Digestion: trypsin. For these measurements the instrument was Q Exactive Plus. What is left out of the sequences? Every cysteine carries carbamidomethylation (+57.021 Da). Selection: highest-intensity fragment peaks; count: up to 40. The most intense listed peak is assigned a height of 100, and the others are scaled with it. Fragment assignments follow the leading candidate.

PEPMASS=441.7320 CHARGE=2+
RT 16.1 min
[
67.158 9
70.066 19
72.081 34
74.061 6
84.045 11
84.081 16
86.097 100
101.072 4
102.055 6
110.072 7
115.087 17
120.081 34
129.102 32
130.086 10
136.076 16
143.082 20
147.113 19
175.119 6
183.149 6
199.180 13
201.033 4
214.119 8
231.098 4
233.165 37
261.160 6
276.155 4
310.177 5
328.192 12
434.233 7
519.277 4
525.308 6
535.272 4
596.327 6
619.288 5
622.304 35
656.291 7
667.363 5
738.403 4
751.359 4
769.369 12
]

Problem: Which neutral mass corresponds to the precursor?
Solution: A neutral mass of 881.449 Da follows from (m/z − 1.00728) × 2.

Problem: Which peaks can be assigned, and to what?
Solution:
m/z 86.097: immonium L/I
m/z 233.165: a2
m/z 622.304: y6
m/z 120.081: immonium F
m/z 129.102: y1-H2O
m/z 147.113: y1
m/z 84.081: immonium K-NH3
m/z 769.369: y7
m/z 84.045: immonium E-H2O
m/z 130.086: y1-NH3
m/z 102.055: immonium E
m/z 74.061: immonium T
m/z 261.160: b2
m/z 231.098: internal TE
m/z 276.155: y2
m/z 751.359: y7-H2O
m/z 535.272: y5

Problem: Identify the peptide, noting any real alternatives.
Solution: LFSSATEK
Assignment confidence: near certain
Close rivals: none in contention

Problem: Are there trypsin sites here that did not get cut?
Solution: No.

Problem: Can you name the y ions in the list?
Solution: y1, y2, y5, y6 and y7.

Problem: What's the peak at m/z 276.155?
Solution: The ion observed at m/z 276.155 is y2. It represents the last 2 residues (EK), charge 1+.

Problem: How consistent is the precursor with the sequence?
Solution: The theoretical value, m/z 441.7320, yields a relative error of 0.0 ppm.